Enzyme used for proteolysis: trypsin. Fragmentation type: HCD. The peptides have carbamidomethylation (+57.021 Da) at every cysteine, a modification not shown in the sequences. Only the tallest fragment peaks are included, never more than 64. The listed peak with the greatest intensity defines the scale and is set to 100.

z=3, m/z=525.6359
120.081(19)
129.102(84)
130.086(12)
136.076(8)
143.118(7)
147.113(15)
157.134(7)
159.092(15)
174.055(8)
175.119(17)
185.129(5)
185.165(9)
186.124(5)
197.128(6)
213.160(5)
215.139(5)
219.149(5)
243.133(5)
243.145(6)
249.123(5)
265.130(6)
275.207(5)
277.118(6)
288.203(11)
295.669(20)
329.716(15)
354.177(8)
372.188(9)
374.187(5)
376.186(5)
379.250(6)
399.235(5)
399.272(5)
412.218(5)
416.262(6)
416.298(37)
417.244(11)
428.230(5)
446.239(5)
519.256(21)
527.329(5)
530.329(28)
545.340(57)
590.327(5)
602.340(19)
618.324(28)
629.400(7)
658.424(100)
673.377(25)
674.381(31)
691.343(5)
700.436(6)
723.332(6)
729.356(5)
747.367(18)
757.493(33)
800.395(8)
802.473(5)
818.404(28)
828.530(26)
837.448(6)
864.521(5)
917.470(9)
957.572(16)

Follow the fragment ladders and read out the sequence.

Precursor at m/z 525.6359 and 3+, hence neutral mass 1573.886 Da.

Reading from the C-terminal end, the y series starts at water plus a proton (19.018):
y1 147.113: +128.095 = K
y3 416.298: +269.185 = a mass that would fit L/I + R
y4 545.340: +129.042 = E
y5 658.424: +113.084 = L/I
y6 757.493: +99.069 = V
y7 828.530: +71.037 = A
y8 957.572: +129.042 = E
MH+ minus the last y ion: 617.32 = an unresolved gap

Starting from a proton (1.007), the b series reads from the N-terminus:
b? 243.145: +242.138 = a mass that would fit E + L/I, or K + N
b? 372.188: +129.043 = E
b? 519.256: +147.068 = F
b? 618.324: +99.068 = V
b? 747.367: +129.043 = E
b? 818.404: +71.037 = A
b? 917.470: +99.066 = V

These singly charged ions give only part of the sequence: [242.138 Da]EFVEAVLE[269.185 Da]K. Read L as L or I.

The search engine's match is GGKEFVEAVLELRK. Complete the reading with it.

- GGK: calculated 242.138, observed 242.138
- LR: calculated 269.185, observed 269.185
Its calculated mass is 1573.883 Da, and the precursor gives 1573.886.

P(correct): 0.99
Fragment annotation:
- immonium F, 120.08
- y1-H2O+, 129.10
- y1-NH3+, 130.09
- y1+, 147.11
- VL-CO internal, 185.17
- GK internal, 186.12
- VL internal, 213.16
- LE-CO internal, 215.14
- LE internal, 243.13
- b3+, 243.15
- EF-CO internal, 249.12
- EF internal, 277.12
- y5++, 329.72
- b4-H2O+, 354.18
- b4+, 372.19
- b7++, 374.19
- EFV internal, 376.19
- y6++, 379.25
- ELR internal, 399.24
- y3-NH3+, 399.27
- y3+, 416.30
- b5+, 519.26
- y4-H2O+, 527.33
- y4+, 545.34
- a6+, 590.33
- b6+, 618.32
- y5+, 658.42
- b7-H2O+, 729.36
- b7+, 747.37
- y6+, 757.49
- b8-H2O+, 800.40
- b8+, 818.40
- y7+, 828.53
- b9+, 917.47
- y8+, 957.57